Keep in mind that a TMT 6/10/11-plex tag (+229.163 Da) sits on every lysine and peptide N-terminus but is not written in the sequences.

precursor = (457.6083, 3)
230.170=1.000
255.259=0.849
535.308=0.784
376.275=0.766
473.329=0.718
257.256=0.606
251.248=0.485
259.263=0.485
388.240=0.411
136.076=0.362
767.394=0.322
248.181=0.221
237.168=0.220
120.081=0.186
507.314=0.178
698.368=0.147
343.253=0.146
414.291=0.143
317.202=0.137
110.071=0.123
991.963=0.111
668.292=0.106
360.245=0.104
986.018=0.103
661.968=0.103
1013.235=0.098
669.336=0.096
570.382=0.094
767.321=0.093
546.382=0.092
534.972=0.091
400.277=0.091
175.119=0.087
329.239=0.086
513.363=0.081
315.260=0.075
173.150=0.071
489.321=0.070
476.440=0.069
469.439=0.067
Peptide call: SAFYSLPK (near certain, 99%)
Modified residues: only the fixed ones; Calculated mass: 1369.8011 Da; Intensity explained: 53%; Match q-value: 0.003; Protein: NTF2-like domain-containing protein (KIW84_064664, A0A9D4WEY6); Position in protein: 92-99; Organism: Pisum sativum; Neutral mass: 1369.803 Da; Order taken from the database: S5-L6
Matched peaks:
230.170=1.000 [tag ion]
255.259=0.849 [unassigned]
535.308=0.784 [b(3)]
376.275=0.766 [y(1)]
473.329=0.718 [y(2)]
257.256=0.606 [unassigned]
251.248=0.485 [unassigned]
259.263=0.485 [unassigned]
388.240=0.411 [b(2)]
136.076=0.362 [imm. Y]
767.394=0.322 [b(5)-H2O]
248.181=0.221 [unassigned]
237.168=0.220 [y(2)²⁺]
120.081=0.186 [imm. F]
507.314=0.178 [a(3)]
698.368=0.147 [b(4)]
343.253=0.146 [unassigned]
414.291=0.143 [unassigned]
317.202=0.137 [b(1)]
110.071=0.123 [unassigned]
991.963=0.111 [unassigned]
668.292=0.106 [unassigned]
360.245=0.104 [a(2)]
986.018=0.103 [unassigned]
661.968=0.103 [unassigned]
1013.235=0.098 [unassigned]
669.336=0.096 [unassigned]
570.382=0.094 [unassigned]
767.321=0.093 [unassigned]
546.382=0.092 [unassigned]
534.972=0.091 [unassigned]
400.277=0.091 [unassigned]
175.119=0.087 [unassigned]
329.239=0.086 [unassigned]
513.363=0.081 [unassigned]
315.260=0.075 [unassigned]
173.150=0.071 [unassigned]
489.321=0.070 [unassigned]
476.440=0.069 [unassigned]
469.439=0.067 [unassigned]

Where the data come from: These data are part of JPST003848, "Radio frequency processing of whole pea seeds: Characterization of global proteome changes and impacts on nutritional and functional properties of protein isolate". The sample was taken from Lathyrus oleraceus subsp. oleraceus. The sample: material: seed protein isolate. The digestion used trypsin. Analysis was carried out on Q Exactive.